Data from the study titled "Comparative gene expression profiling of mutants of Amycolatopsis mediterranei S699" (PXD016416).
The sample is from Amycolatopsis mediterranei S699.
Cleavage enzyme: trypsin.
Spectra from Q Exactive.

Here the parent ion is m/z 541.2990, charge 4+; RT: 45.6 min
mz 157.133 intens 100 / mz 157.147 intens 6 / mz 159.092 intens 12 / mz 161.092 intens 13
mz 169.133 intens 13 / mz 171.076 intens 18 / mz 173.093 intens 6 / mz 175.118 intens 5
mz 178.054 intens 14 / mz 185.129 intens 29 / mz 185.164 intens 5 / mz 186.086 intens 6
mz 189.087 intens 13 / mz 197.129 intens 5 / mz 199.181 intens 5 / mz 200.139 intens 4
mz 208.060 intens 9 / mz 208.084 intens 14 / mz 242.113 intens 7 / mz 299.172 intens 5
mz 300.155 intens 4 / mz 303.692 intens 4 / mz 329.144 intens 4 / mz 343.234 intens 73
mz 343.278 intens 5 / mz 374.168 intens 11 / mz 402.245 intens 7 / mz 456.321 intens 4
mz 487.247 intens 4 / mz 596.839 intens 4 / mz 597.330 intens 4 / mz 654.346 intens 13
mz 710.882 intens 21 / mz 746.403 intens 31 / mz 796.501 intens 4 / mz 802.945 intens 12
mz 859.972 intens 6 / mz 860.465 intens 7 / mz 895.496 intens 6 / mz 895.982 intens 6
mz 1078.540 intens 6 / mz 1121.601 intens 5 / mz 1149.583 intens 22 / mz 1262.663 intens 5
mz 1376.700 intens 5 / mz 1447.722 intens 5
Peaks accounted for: 343.234 = y3 +PVK; 456.321 = y4 +I; 1121.601 = y9; 596.839 = y10++ +A; 654.346 = y11++ +D; 710.882 = y12++ +L; 746.403 = y13++ +A; 802.945 = y14++ +I; 859.972 = y15++ +N; 895.496 = y16++ +A; 597.330 = y16+++; 185.129 = b2 +AI; 157.133 = a2; 161.092 = int(ST-CO); 169.133 = int(PV-CO); 171.076 = int(ST-H2O); 173.093 = int(TA); 186.086 = int(AN); 189.087 = int(ST); 197.129 = int(PV); 299.172 = int(ANI); 300.155 = int(ALD); 374.168 = int(STAN); 159.092 = immonium W
Candidates, best first:
1. AISTANIALDAADRHWIPVK (0.99)
PTMs: none
Precursor error: +1.2 ppm
Precursor neutral mass: 2161.167 Da